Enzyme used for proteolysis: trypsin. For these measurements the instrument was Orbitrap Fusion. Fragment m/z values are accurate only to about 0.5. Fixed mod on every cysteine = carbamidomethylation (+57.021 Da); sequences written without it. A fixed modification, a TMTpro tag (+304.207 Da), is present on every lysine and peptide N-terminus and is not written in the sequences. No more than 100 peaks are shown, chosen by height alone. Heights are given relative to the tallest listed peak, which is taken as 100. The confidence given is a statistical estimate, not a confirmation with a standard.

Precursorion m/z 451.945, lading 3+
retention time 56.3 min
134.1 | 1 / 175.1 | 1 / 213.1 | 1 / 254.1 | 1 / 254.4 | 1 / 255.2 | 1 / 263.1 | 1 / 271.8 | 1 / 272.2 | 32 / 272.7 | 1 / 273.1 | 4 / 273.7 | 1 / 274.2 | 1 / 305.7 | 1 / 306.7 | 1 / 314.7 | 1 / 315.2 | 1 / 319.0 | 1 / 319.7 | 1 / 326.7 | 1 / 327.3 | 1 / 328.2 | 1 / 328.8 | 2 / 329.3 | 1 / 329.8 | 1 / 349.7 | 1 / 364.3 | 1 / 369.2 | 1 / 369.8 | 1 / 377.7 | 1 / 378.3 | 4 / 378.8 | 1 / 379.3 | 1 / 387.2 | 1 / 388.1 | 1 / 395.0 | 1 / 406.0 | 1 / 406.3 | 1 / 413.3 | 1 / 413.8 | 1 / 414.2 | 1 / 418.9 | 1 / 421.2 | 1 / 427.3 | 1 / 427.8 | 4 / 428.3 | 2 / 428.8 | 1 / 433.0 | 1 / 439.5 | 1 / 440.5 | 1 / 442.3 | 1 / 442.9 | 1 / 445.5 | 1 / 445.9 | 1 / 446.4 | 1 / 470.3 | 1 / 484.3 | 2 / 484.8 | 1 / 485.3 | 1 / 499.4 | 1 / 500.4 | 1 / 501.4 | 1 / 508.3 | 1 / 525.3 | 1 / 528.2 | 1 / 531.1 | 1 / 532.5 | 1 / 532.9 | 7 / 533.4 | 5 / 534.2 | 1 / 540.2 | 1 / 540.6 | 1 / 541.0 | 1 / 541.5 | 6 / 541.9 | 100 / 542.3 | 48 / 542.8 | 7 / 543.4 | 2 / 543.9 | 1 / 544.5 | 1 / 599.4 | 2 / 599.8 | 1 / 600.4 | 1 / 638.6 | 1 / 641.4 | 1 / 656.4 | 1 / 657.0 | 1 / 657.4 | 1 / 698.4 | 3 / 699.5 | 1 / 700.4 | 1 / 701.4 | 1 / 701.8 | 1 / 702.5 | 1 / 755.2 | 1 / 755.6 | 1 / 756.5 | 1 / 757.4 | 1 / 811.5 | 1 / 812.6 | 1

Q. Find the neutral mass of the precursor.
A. 1352.813 Da = 3 × (m/z − 1.00728).

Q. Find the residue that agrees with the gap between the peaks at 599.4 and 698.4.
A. The gap equals 99.0 and corresponds to valine (V), which has a residue mass of 99.1.

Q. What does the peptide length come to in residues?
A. 9 residues long.

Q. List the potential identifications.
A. HTLVVLDPR
Confidence: secure, 99%

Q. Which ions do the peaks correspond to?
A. 272.2 (y2), 599.4 (y5), 698.4 (y6), 543.4 (b2), 328.8 (b3(2+)), 378.3 (b4(2+)), 427.8 (b5(2+)), 541.9 (b7(2+)), 532.9 (b7-H2O(2+)), 699.5 (y6 iso1)

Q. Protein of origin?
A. Protein-glutamine gamma-glutamyltransferase 4 (TGM4, A0A5F8AHV0), residues 73 to 81; the same sequence is also encoded elsewhere (other genes: 1).

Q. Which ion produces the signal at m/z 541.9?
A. m/z 541.9 is labelled b7(2+), which refers to the first 7 residues (HTLVVLD), charge 2+.